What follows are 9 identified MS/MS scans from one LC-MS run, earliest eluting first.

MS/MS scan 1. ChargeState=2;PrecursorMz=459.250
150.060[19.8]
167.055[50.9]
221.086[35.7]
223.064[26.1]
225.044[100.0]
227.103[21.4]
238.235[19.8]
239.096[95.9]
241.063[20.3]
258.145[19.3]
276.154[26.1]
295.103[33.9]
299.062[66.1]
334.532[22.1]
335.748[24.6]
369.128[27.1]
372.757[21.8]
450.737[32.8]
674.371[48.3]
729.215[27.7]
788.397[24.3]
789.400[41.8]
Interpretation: KDVIGEEK, 0.90
Share of listed intensity explained: 24% | Bonds covered: 3 of 7 | Measured neutral mass: 916.485 Da
Matched peaks: b(2)-NH3 = 227.103, y(2)-H2O = 258.145, y(2) = 276.154, parent-NH3++ = 450.737, y(6) = 674.371, y(7) = 789.400

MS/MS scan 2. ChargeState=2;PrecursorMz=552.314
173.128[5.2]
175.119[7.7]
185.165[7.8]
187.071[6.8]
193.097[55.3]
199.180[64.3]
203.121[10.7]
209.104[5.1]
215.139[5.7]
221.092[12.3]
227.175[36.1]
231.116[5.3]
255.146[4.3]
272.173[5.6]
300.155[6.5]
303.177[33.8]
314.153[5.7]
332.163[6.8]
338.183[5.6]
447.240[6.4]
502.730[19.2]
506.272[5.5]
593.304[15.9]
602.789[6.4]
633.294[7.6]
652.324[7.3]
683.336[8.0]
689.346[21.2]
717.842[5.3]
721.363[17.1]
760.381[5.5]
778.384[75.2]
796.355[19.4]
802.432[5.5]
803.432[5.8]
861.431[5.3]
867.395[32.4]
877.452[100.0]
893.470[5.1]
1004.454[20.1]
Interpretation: LIVGGASAYPR, 0.99
Share of listed intensity explained: 48% | Bonds covered: 7 of 10 | Measured neutral mass: 1102.613 Da
Matched peaks: y(1) = 175.119, a(2) = 199.180, b(2) = 227.175, y(2)-NH3 = 255.146, y(2) = 272.173, y(4) = 506.272, y(5) = 593.304, y(7) = 721.363, y(8) = 778.384, y(9) = 877.452
Probable second peptide in the scan: GYMVTVHAYTNDQR (3+), giving b(2) = 221.092, y(2) = 303.177, y(5) = 633.294, y(6) = 796.355, y(7) = 867.395, y(8) = 1004.454

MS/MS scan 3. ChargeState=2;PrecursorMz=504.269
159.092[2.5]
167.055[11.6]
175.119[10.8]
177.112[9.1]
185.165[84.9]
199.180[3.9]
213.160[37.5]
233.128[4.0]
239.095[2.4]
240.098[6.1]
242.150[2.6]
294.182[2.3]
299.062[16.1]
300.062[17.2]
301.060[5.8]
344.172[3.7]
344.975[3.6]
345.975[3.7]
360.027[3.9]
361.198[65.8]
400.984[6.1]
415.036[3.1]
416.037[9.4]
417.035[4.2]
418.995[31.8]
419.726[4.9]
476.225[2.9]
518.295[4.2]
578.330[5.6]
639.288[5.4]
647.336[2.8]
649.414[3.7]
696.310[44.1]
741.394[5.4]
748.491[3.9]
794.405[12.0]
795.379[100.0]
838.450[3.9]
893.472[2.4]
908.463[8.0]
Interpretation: VIVGYDWR, 0.99
Share of listed intensity explained: 66% | Bonds covered: 7 of 7 | Measured neutral mass: 1006.523 Da
Matched peaks: imm. W = 159.092, y(1) = 175.119, a(2) = 185.165, b(2) = 213.160, y(2)-NH3 = 344.172, y(2) = 361.198, y(3) = 476.225, y(4) = 639.288, b(6) = 647.336, y(5) = 696.310, y(6) = 795.379, y(7) = 908.463

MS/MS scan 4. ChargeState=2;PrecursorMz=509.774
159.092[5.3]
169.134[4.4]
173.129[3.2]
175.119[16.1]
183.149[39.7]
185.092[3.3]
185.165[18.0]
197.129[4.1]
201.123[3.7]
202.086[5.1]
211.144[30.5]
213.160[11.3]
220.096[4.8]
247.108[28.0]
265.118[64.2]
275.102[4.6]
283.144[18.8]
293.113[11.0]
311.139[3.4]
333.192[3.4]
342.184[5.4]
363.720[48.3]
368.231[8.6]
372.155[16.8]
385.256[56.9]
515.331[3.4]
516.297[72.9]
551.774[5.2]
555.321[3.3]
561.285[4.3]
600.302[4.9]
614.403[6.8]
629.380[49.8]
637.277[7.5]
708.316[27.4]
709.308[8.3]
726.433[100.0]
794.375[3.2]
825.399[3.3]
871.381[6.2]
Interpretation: EYPLMPLR, 0.99
Share of listed intensity explained: 72% | Bonds covered: 5 of 7 | Measured neutral mass: 1017.533 Da
Matched peaks: y(1) = 175.119, internal-PL-CO = 183.149, internal-PL = 211.144, a(2) = 265.118, b(2)-H2O = 275.102, b(2) = 293.113, internal-PLM = 342.184, y(6)++ = 363.720, y(3)-NH3 = 368.231, b(3)-H2O = 372.155, y(3) = 385.256, y(4) = 516.297, y(5) = 629.380, y(6) = 726.433

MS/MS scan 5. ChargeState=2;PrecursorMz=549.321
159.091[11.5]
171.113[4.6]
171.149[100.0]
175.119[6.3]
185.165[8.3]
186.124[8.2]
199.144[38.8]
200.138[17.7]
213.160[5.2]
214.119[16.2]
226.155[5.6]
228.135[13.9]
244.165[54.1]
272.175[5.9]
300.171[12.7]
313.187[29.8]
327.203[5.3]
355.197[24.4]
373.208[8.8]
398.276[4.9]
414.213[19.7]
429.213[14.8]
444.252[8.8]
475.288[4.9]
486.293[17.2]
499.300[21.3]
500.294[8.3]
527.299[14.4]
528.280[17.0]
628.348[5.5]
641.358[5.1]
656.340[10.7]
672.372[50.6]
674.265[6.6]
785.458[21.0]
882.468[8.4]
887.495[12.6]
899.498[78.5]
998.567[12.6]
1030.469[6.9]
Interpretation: VVNIWLEPK, 0.99
Share of listed intensity explained: 81% | Bonds covered: 7 of 8 | Measured neutral mass: 1096.627 Da
Matched peaks: imm. W = 159.091, a(2) = 171.149, internal-VN-CO = 186.124, b(2) = 199.144, internal-NI-CO = 200.138, internal-VN = 214.119, y(2)-H2O = 226.155, internal-NI = 228.135, y(2) = 244.165, internal-IW-CO = 272.175, internal-IW = 300.171, b(3) = 313.187, internal-VNI = 327.203, y(3)-H2O = 355.197, y(3) = 373.208, internal-NIW = 414.213, internal-WLE = 429.213, y(4) = 486.293, internal-NIWL = 527.299, y(5) = 672.372, y(6) = 785.458, y(7)-NH3 = 882.468, y(7) = 899.498, y(8) = 998.567

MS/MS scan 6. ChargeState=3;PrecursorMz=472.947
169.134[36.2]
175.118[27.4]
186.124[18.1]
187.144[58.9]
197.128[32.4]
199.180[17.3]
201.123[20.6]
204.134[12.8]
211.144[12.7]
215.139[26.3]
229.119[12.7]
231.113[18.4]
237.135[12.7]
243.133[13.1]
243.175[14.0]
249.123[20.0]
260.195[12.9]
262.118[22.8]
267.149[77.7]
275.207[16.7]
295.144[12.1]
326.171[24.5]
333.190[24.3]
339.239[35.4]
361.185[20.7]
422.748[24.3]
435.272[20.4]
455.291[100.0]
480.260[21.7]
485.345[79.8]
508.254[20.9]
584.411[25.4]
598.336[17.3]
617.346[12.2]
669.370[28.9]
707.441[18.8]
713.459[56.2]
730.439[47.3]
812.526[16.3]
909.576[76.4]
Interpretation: FFGGVPVEVPLKK, 0.99
Share of listed intensity explained: 63% | Bonds covered: 7 of 12 | Measured neutral mass: 1415.819 Da
Matched peaks: internal-VP-CO = 169.134, internal-VP = 197.128, internal-VE-CO = 201.123, internal-PL = 211.144, internal-VE = 229.119, y(4)++ = 243.175, internal-FGG = 262.118, a(2) = 267.149, y(2) = 275.207, b(2) = 295.144, internal-PVE = 326.171, internal-PLK = 339.239, internal-FGGV = 361.185, y(8)++ = 455.291, a(5) = 480.260, y(4) = 485.345, b(5) = 508.254, y(5) = 584.411, y(6) = 713.459, y(7) = 812.526, y(8) = 909.576

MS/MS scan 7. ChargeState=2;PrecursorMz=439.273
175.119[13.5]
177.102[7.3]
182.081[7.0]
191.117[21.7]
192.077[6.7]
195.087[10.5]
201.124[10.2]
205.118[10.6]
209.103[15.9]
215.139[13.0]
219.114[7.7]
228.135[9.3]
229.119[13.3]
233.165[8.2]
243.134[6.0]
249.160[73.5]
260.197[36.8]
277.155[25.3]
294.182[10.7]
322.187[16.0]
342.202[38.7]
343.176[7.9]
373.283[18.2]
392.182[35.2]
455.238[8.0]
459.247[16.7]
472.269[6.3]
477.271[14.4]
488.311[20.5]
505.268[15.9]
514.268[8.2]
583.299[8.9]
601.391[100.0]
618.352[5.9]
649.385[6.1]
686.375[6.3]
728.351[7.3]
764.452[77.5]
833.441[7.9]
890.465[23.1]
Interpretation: IYLDILK, 0.99
Share of listed intensity explained: 64% | Bonds covered: 5 of 6 | Measured neutral mass: 876.531 Da
Matched peaks: internal-LD-CO = 201.124, internal-LD = 229.119, a(2) = 249.160, y(2) = 260.197, b(2) = 277.155, internal-LDI = 342.202, y(3) = 373.283, internal-YLD = 392.182, a(4) = 477.271, y(4) = 488.311, b(4) = 505.268, y(5) = 601.391, b(5) = 618.352, y(6) = 764.452

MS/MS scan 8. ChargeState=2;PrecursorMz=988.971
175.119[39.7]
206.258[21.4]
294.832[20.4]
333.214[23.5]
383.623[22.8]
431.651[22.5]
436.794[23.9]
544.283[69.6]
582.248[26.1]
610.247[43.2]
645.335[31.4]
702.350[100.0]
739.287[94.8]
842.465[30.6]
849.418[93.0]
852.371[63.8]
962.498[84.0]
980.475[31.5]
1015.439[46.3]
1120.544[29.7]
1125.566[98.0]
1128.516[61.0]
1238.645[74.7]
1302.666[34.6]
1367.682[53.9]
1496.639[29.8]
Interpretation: IDDEHELYLFGTPGQSR, 0.99
Share of listed intensity explained: 77% | Bonds covered: 9 of 16 | Measured neutral mass: 1975.927 Da
Matched peaks: y(1) = 175.119, y(5) = 544.283, a(5) = 582.248, b(5) = 610.247, y(6) = 645.335, y(7) = 702.350, b(6) = 739.287, y(8) = 849.418, b(7) = 852.371, y(9) = 962.498, b(8) = 1015.439, y(10) = 1125.566, b(9) = 1128.516, y(11) = 1238.645, y(12) = 1367.682

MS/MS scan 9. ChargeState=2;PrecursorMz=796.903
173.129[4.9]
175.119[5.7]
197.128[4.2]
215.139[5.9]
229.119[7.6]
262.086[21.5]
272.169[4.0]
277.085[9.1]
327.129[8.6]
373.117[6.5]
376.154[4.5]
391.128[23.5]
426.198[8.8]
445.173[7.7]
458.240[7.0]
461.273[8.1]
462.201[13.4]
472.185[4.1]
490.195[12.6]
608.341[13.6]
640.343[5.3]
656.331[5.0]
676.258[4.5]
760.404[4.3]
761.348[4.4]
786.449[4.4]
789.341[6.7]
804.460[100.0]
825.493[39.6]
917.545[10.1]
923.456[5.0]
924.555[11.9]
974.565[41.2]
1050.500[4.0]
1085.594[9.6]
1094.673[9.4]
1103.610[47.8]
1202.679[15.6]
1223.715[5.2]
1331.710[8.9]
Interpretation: GGM(ox)EVEGIPVFNTVK, 0.99
Share of listed intensity explained: 77% | Bonds covered: 8 of 14 | Measured neutral mass: 1591.791 Da
Matched peaks: internal-PV = 197.128, internal-EV = 229.119, b(3) = 262.086, internal-M(ox)E = 277.085, b(4)-CH4SO = 327.129, b(4)-H2O = 373.117, internal-M(ox)EV = 376.154, b(4) = 391.128, b(5)-CH4SO = 426.198, internal-PVFN = 458.240, y(4) = 461.273, a(5) = 462.201, b(5)-H2O = 472.185, b(5) = 490.195, y(5) = 608.341, b(7) = 676.258, a(8) = 761.348, y(7)-H2O = 786.449, b(8) = 789.341, y(7) = 804.460, y(8) = 917.545, y(9) = 974.565, y(10)-H2O = 1085.594, y(10) = 1103.610, y(11) = 1202.679, y(12) = 1331.710

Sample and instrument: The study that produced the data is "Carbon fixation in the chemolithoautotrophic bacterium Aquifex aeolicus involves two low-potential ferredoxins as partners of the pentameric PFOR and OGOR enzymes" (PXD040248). The sample derives from Aquifex aeolicus. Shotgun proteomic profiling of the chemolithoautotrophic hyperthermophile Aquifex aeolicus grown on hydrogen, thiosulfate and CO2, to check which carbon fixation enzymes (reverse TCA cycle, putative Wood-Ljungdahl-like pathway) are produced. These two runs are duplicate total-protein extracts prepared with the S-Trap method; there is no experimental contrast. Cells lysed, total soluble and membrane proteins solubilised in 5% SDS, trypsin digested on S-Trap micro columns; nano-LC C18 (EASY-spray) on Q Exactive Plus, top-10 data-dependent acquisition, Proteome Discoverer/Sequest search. Recorded for this sample: strain: VF5; material: cells; medium: SME mineral medium with thiosulfate under H2/CO2; time: late exponential phase; extract: total protein extract (5% SDS), S-Trap digestion. The protease used was trypsin. Fragmentation method: HCD.